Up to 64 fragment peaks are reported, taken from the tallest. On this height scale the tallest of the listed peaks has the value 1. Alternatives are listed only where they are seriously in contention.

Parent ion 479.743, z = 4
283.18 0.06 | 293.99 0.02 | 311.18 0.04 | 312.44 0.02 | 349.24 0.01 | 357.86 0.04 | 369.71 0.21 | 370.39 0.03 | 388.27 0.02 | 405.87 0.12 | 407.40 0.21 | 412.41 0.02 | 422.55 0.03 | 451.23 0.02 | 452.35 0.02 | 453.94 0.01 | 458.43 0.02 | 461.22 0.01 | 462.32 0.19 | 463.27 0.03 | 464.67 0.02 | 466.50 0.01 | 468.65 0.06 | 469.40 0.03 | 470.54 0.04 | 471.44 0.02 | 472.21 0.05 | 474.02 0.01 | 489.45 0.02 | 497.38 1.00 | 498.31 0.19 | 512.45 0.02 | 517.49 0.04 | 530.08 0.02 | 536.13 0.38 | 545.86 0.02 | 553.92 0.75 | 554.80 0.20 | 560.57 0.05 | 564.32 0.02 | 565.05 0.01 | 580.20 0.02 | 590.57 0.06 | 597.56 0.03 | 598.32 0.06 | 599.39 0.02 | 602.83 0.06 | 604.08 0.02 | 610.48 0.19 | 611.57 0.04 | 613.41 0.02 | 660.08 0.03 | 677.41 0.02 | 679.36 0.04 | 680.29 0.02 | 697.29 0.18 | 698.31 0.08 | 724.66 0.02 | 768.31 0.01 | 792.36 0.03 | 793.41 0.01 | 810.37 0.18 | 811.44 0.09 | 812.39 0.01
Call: FYASEVILGLEHMHNR, confident
Modified residues: none
Molecular formula: C86H130N24O24S
Theoretical neutral mass: 1914.9411 Da
Intensity explained: 73%
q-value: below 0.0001
Precursor neutral mass: 1914.943 Da
Peaks accounted for: 497.38 y8++, 553.92 y9++, 536.13 y14+++, 369.71 y9+++, 407.40 y10+++, 462.32 b8++, 610.48 y10++, 697.29 b6, 810.37 b7, 405.87 b7++, 811.44 b7 isotope, 698.31 b6 isotope, 598.32 b5, 283.18 a2, 311.18 b2, 679.36 b6-H2O, 792.36 b7-H2O, 660.08 y11++, 451.23 b4-H2O, 680.29 b6-H2O isotope, 599.39 b5 isotope, 793.41 b7-H2O isotope

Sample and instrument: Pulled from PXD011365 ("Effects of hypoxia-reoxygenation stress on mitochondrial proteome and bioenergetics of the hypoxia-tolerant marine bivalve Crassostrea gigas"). Sample species: Magallana gigas. Sample conditions: material: gill mitochondria; extract: phosphoprotein-enriched mitochondrial proteins. Digested with trypsin. Frag. method: CID. Fragment m/z values are accurate only to about 0.5.